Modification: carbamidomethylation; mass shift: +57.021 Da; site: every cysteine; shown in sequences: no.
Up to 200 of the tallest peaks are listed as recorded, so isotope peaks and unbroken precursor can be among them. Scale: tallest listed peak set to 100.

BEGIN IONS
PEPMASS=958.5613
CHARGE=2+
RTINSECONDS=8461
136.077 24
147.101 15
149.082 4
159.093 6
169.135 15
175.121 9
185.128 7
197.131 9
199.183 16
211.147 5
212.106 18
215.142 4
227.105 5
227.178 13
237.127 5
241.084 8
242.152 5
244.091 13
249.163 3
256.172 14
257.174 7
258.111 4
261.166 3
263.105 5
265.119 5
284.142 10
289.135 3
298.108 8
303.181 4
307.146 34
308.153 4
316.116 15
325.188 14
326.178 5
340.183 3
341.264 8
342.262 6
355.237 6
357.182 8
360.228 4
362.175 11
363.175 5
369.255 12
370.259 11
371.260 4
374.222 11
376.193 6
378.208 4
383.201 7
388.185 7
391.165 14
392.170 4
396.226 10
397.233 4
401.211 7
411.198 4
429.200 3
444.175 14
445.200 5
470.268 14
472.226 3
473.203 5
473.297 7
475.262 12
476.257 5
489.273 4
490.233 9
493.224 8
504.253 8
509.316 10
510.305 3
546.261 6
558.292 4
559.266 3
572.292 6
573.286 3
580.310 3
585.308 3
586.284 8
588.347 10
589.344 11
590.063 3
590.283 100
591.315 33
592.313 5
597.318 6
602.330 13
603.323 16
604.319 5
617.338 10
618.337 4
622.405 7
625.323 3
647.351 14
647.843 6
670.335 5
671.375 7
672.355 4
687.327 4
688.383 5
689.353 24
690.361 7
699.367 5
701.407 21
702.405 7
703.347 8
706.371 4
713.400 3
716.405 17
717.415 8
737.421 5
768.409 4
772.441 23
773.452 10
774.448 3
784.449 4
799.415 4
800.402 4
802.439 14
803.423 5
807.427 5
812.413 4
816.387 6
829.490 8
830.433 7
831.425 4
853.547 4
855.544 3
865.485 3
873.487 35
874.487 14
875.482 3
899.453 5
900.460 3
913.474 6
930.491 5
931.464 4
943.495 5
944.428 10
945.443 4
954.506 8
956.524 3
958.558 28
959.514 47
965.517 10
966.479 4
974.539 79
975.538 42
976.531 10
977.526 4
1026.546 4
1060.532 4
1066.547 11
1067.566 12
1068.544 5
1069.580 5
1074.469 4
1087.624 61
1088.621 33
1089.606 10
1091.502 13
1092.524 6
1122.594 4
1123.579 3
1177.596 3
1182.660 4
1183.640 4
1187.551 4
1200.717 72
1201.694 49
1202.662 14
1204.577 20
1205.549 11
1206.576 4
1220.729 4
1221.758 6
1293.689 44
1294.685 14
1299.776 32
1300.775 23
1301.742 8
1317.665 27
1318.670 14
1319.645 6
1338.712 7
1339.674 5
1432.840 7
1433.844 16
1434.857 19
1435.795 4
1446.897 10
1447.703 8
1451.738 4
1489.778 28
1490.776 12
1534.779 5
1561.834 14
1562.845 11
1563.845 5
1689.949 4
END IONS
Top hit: LIQDFVLLTTAVEVAQR
Est. probability: 0.99
Competing matches: none
Modifications: none
Molecular formula: C87H146N22O26
Error: +15.7 ppm
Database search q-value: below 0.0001
Protein: SH3 domain-binding protein 4 (SH3BP4, Q9P0V3)
Protein positions: 840-856
Species: Homo sapiens
Neutral mass: 1915.108 Da
Fragment matches: 175.121 (y1 +R); 303.181 (y2 +Q); 374.222 (y3 +A); 602.330 (y5 +EV); 701.407 (y6 +V); 772.441 (y7 +A); 873.487 (y8 +T); 974.539 (y9 +T); 1087.624 (y10 +L); 1200.717 (y11 +L); 1299.776 (y12 +V); 1689.949 (y15 +QDF); 227.178 (b2 +LI); 355.237 (b3 +Q); 470.268 (b4 +D); 617.338 (b5 +F); 716.405 (b6 +V); 829.490 (b7 +L); 585.308 (y5-NH3); 956.524 (y9-H2O); 199.183 (a2); 589.344 (a5); 958.558 (parent(2+)); 357.182 (internal-IQD); 362.175 (internal-DFV); 391.165 (internal-QDF); 401.211 (internal-TAVE); 475.262 (internal-DFVL); 490.233 (internal-QDFV); 504.253 (internal-IQDF); 363.175 (internal-DFV isotope); 392.170 (internal-QDF isotope); 618.337 (b5 isotope); 702.405 (y6 isotope); 874.487 (y8 isotope); 975.538 (y9 isotope); 1088.621 (y10 isotope); 1300.775 (y12 isotope)

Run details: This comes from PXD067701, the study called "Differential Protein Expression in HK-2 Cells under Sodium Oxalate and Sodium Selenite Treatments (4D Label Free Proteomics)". The sample was obtained from Homo sapiens. Protease: trypsin. Setup: Q Exactive, HCD.